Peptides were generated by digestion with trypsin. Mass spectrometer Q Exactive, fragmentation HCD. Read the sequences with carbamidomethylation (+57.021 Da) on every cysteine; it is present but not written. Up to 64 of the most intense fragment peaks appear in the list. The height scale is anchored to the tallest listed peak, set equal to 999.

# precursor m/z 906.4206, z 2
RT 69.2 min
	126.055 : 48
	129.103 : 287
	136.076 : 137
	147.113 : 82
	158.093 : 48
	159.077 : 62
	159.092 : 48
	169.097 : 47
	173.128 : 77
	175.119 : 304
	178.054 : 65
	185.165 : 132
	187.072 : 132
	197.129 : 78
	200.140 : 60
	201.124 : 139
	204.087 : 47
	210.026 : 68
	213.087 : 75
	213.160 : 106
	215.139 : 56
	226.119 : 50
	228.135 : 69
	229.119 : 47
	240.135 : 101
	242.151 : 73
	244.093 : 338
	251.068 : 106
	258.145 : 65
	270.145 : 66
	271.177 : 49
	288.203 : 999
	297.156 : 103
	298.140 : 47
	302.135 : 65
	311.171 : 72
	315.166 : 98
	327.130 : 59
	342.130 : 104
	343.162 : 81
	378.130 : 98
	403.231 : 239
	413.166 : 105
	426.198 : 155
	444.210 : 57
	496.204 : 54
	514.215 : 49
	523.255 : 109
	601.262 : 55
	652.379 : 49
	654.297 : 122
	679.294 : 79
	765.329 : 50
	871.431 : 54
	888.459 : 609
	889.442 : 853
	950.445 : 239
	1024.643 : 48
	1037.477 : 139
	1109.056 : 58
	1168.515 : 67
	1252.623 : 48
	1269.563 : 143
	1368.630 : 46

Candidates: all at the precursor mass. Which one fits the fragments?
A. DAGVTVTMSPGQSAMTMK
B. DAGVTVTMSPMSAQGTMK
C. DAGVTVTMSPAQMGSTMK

DAGVTVTMSPAQMGSTMK, candidate C.

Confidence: 99%
Annotated peaks:
244.093	b_3
129.103	y_1-18
950.445	y_9
426.198	b_5-18
1269.563	y_12
1037.477	y_10
187.072	b_2
654.297	y_6
523.255	y_5
297.156	int. PAQ
240.135	int. GVT-18
315.166	a_4
147.113	y_1
343.162	b_4
228.135	int. AGV
1168.515	y_11
258.145	int. GVT
159.077	a_2
444.210	b_5
765.329	y_7-17
1368.630	y_13